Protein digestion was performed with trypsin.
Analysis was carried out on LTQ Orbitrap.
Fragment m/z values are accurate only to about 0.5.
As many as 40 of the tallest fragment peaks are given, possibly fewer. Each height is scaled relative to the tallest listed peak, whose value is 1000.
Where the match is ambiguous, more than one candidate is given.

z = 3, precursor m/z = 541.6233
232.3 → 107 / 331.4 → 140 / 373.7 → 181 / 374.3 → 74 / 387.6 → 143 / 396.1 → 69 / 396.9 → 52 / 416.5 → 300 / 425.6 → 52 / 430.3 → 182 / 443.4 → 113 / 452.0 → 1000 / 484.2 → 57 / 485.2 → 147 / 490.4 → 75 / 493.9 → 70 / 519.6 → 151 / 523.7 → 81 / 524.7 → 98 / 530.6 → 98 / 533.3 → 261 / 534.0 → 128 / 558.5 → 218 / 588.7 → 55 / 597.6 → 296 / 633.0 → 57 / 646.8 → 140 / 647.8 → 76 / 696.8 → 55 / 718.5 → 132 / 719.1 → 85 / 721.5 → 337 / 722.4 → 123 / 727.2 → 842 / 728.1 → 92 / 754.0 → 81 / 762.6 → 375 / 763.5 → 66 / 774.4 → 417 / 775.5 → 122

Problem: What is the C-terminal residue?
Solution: Residue: arginine (R).

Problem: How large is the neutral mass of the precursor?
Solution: The expression (m/z − 1.00728) × 3 evaluates to 1621.848 Da.

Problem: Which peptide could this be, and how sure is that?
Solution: {"VAYRFHQYQVVGR": "firm"}

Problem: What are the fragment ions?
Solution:
232.3 y2
331.4 y3
425.6 y7^2
430.3 y4
452.0 b7^2
490.4 b4
493.9 y8^2
533.3 b8^2
558.5 y5
597.6 b9^2
646.8 b10^2
696.8 b11^2
721.5 y6
722.4 y6 iso1
727.2 y11^2
762.6 y12^2
774.4 b6
775.5 b6 iso1

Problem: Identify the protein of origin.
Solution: 60S ribosomal protein L18a (Os05g0565000, B9FI54), residues 2 to 14.

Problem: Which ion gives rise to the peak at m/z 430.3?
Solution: The m/z 430.3 peak is y4, meaning the last 4 residues (VVGR), charge 1+.

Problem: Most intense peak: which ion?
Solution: You are looking at b7^2 at m/z 452.0, which corresponds to the first 7 residues (VAYRFHQ), charge 2+.